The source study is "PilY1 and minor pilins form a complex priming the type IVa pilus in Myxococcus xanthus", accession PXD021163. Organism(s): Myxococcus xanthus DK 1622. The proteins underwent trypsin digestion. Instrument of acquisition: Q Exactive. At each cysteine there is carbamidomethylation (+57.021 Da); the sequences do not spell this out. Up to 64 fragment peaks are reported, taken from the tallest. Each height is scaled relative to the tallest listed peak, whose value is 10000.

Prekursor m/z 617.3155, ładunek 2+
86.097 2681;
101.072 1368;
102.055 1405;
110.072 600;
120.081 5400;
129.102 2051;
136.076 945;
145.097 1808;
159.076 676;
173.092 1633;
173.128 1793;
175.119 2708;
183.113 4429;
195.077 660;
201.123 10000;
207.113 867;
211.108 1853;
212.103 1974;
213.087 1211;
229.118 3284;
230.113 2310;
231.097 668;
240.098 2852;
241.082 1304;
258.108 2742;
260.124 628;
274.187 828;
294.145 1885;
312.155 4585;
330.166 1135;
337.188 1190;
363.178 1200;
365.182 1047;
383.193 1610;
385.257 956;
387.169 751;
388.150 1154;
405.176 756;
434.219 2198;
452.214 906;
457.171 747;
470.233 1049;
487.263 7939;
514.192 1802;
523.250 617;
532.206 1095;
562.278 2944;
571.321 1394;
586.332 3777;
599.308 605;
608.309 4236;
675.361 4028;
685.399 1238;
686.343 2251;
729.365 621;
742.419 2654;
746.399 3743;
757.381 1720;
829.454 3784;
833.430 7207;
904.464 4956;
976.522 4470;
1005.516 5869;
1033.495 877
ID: QEFSGVVPTGGR (high, 99%)
Elemental formula: C53H84N16O18
Monoisotopic mass: 1232.6149 Da
Mass error: +1.2 ppm
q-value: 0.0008
Protein match: Glycosyl transferase, group 2 family protein (MXAN_4619, Q1D3I6)
Residues: 526-537
Protein's organism: Myxococcus xanthus
Neutral mass: 1232.616 Da
Stretches of unproven order: Q1-E2, P8-G11
Fragment ions:
m/z 101.07: a1
m/z 102.06: E immonium
m/z 120.08: F immonium
m/z 175.12: y1
m/z 230.11: a2
m/z 240.10: b2-H2O
m/z 241.08: b2-NH3
m/z 258.11: b2
m/z 387.17: b3-H2O
m/z 388.15: b3-NH3
m/z 405.18: b3
m/z 470.23: y5-NH3
m/z 487.26: y5
m/z 532.21: b5-NH3
m/z 586.33: y6
m/z 608.31: p-H2O++
m/z 685.40: y7
m/z 742.42: y8
m/z 829.45: y9
m/z 976.52: y10